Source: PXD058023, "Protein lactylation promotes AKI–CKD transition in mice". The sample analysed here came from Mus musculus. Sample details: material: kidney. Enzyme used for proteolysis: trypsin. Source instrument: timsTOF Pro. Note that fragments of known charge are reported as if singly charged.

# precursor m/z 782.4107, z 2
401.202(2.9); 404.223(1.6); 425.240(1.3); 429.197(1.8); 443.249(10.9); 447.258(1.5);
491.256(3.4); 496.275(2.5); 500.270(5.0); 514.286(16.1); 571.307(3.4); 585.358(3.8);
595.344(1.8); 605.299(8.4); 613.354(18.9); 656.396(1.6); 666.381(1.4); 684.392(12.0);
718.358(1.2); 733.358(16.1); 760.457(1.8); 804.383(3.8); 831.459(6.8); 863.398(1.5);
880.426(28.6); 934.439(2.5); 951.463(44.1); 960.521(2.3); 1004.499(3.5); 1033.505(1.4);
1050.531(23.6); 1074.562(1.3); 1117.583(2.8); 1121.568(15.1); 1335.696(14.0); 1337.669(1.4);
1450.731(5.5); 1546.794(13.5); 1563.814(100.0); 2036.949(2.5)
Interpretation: IDK[+86.0368]AVAFQNSQTR - 90%
Elemental formula: C67H110N20O23; Mass error: +1.0 ppm; Intensity explained: 90%; Cleavages seen: 10 of 12; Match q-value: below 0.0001; Neutral mass: 1562.807 Da; Order taken from the database: Q11-R13
Peak assignments:
precursor 1563.814
y8 951.463
y7 880.426
y9 1050.531
b5 613.354
b4 514.286
y6 733.358
y10 1121.568
y11 1335.696
b6 684.392
b3 443.249
y5 605.299
b7 831.459
y12 1450.731
int. DK[+86.0368]AV 500.270
a5 585.358
y4 491.256
int. DK[+86.0368]A 401.202
y8-NH3 934.439
b4-H2O 496.275
b5-H2O 595.344
a6 656.396
y3 404.223
y7-NH3 863.398
b6-H2O 666.381
y9-NH3 1033.505
b3-H2O 425.240